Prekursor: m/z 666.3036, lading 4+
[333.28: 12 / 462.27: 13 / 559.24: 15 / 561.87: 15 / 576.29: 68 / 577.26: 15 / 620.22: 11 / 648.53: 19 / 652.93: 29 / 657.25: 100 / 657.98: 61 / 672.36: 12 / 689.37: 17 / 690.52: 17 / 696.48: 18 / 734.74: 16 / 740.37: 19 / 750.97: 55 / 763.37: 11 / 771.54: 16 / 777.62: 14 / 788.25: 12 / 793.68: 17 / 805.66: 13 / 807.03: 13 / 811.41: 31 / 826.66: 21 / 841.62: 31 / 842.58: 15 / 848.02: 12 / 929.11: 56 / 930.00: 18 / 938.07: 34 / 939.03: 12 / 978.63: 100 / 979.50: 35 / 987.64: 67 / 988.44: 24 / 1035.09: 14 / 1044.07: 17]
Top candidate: EDTVYMDKEEERGEYVLNETGR, probability 90%
Mods: none; Error: -0.4 ppm; Matched intensity: 51%; Backbone bonds with an ion: 9 of 21; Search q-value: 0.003; Order taken from the database: E1-D2, T3-V4, Y5-R12, G13-Y15, G21-R22
What each peak is:
333.28  y3
462.27  y4
559.24  y5-NH3
576.29  y5
577.26  y5 iso1
672.36  y6-NH3
689.37  y6
696.48  b17+++
740.37  y18+++
763.37  b12++
777.62  b19+++
788.25  y7
807.03  y20+++
811.41  b20+++
929.11  b15-H2O++
938.07  b15++
978.63  b16-H2O++
987.64  b16++
1035.09  b17-H2O++
1044.07  b17++

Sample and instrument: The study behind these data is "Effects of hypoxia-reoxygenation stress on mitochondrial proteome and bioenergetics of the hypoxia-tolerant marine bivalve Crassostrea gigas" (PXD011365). Source organism: Magallana gigas. Recorded for this sample: material: gill mitochondria; extract: phosphoprotein-enriched mitochondrial proteins. The digestion used trypsin. MS2 resolution: low (0.5 m/z tolerance).